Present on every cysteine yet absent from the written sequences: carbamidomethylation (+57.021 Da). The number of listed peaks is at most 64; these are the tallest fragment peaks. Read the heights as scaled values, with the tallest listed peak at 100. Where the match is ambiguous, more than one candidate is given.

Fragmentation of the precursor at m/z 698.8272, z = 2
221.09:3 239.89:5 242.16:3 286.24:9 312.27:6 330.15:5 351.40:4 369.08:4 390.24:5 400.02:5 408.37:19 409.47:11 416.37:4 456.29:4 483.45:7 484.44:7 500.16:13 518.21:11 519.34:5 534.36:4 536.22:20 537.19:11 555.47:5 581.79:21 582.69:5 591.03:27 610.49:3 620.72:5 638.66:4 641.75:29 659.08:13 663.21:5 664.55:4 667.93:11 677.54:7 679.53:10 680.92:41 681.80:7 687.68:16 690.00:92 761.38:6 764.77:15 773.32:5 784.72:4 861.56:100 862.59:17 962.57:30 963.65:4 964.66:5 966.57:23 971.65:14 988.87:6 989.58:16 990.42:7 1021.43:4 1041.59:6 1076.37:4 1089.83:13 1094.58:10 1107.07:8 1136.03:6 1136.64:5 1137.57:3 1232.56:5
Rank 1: DTSMTPQDIFNK
Conf.: 99%
PTMs: none
Elemental formula: C59H93N15O22S
Bond coverage: 7 of 11
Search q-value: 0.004
Source protein: Peptidase S8/S53 domain-containing protein (M408DRAFT_21628, A0A0C3BH50)
Location: 365-376
Species: Serendipita vermifera
Observed mass: 1395.640 Da
Order not shown by the fragments: S3-M4, P6-Q7, D8-I9, N11-K12
Ion assignments: 861.56: y7+, 690.00: p-H2O++, 962.57: y8+, 641.75: y11++, 591.03: y10++, 536.22: b5+, 408.37: y3+, 862.59: y7+ M+1, 989.58: b9+, 971.65: b9-H2O+, 518.21: b5-H2O+, 286.24: b3-H2O+, 990.42: b9+ M+1, 761.38: b7+, 390.24: y3-H2O+, 1136.64: b10+, 1232.56: b11-H2O+, 963.65: y8+ M+1, 1137.57: b10+ M+1

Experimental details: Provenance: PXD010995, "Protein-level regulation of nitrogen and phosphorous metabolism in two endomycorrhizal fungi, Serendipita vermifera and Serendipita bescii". Biological source: Serendipita vermifera MAFF 305830. Conditions of this sample: method: 2D LC-MS/MS, LTQ Orbitrap. Protein cleavage by trypsin. Fragments were measured at unit resolution, so match them within 0.5 m/z.